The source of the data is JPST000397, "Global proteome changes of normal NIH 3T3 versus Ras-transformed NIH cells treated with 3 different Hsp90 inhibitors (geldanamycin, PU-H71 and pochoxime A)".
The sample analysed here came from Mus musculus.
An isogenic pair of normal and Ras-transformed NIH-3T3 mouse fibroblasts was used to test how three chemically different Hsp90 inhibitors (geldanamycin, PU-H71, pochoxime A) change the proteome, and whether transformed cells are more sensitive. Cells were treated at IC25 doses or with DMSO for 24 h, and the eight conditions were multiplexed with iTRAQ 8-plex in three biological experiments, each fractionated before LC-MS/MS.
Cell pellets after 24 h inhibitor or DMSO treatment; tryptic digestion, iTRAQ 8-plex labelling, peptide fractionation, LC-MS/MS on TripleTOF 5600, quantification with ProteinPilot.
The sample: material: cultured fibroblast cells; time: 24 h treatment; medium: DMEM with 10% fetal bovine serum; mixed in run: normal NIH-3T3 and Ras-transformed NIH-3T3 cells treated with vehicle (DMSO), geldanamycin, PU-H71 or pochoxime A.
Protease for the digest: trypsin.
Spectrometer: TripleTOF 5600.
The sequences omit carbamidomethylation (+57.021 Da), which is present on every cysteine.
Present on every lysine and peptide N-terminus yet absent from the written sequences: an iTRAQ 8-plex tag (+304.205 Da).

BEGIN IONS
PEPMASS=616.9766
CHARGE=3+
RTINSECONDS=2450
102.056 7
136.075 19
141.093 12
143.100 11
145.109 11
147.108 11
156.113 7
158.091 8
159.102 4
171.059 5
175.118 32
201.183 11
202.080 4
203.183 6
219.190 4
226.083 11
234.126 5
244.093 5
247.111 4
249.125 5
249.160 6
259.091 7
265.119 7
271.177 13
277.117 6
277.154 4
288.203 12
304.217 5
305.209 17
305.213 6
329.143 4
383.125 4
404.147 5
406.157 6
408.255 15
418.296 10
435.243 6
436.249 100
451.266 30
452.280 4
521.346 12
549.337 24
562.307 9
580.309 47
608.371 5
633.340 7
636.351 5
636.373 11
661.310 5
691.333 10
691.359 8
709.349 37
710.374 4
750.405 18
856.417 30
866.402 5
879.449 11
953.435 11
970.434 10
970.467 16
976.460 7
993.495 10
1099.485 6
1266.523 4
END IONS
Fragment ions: {"y1": 175.118, "y2": 288.203, "y3": 451.266, "y4": 580.309, "y5": 709.349, "y6": 856.417, "y7": 970.467, "b1": 436.249, "b2": 549.337, "b3": 636.373, "b4": 750.405, "b5": 879.449, "b6": 993.495, "y1-NH3": 158.091, "y2-NH3": 271.177, "y5-H2O": 691.333, "y7-NH3": 953.435, "b6-NH3": 976.460, "a1": 408.255, "a2": 521.346, "a3": 608.371, "int SN": 202.080, "int NE-H2O": 226.083, "int NE": 244.093, "int YL-CO": 249.160, "int EE": 259.091, "int FE": 277.117, "int YL": 277.154, "int FEE": 406.157, "Imm-E": 102.056, "Imm-Y": 136.075, "tag ion": 305.213}
ID: MLSNENFEEYLR
Confidence: 90%
Modifications: only the fixed ones
Matched intensity: 71%
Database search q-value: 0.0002
Source protein: Retinol-binding protein 1 (Rbp1, Q00915)
Position in protein: 11-22
Organism: Mus musculus
Order not shown by the fragments: none